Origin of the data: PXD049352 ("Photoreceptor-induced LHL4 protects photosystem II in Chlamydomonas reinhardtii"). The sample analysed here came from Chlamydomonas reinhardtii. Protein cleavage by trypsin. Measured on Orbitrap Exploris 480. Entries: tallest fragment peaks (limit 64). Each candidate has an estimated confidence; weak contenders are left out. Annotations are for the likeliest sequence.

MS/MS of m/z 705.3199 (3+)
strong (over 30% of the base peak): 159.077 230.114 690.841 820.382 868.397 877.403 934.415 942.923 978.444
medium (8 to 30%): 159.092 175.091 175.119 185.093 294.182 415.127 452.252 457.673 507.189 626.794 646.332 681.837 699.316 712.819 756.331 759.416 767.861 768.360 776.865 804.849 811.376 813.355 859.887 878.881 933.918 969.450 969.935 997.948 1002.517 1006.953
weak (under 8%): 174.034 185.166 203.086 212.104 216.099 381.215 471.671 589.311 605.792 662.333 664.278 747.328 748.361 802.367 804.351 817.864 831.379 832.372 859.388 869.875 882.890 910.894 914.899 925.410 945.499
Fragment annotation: nothing assigned
Best match: none found
Neutral mass: 2112.938 Da